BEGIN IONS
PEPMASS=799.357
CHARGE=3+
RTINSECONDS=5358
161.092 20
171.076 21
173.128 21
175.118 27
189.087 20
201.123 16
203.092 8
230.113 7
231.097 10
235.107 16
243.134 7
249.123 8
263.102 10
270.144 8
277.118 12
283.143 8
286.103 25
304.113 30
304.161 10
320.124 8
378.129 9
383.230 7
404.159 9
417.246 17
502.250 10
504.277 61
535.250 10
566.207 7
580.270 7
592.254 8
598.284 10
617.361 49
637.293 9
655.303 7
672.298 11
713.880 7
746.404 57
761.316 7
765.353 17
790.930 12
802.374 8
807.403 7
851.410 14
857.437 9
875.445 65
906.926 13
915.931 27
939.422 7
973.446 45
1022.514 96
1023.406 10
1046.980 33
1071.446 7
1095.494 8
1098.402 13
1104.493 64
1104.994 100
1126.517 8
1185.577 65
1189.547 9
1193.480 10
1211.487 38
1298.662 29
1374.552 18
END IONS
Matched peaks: y1 at 175.118; y2 at 304.161; y3 at 417.246; y4 at 504.277; y5 at 617.361; y6 at 746.404; y7 at 875.445; y8 at 1022.514; y9 at 1185.577; y10 at 1298.662; y11 2+ at 713.880; y13 2+ at 851.410; y14 2+ at 915.931; y15 2+ at 973.446; y16 2+ at 1046.980; y17 2+ at 1104.493; b2 at 189.087; b3 at 304.113; b5 at 566.207; b9 at 1098.402; b10 at 1211.487; b11 at 1374.552; b12 2+ at 761.316; y7-H2O at 857.437; y14-H2O 2+ at 906.926; y17-H2O 2+ at 1095.494; b2-H2O at 171.076; b3-H2O at 286.103; b10-H2O at 1193.480; a2 at 161.092; int LS-CO at 173.128; int LS at 201.123; int DF-CO at 235.107; int EL at 243.134; int FE-CO at 249.123; int DF at 263.102; int FE at 277.118; int DFD at 378.129; int C(+57.02)DK at 404.159; y17 2+ isotope at 1104.994
Rank 1: STDFDEC(+57.02)DKLYFEELSLER
Conf.: 99%
Modifications: carbamidomethylation on C7
Backbone bonds with an ion: 16 of 18
Protein's organism: Homo sapiens
Precursor neutral mass: 2395.049 Da
Peptide ends: one end was not made by the enzyme
Stretches of unproven order: S1-T2, C7-D8

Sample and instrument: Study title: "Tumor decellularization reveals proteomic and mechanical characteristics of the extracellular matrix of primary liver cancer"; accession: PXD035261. Material from Homo sapiens was analysed. The peptides come from proteins digested with trypsin. Instrument: Orbitrap Fusion Lumos (fragmentation by HCD).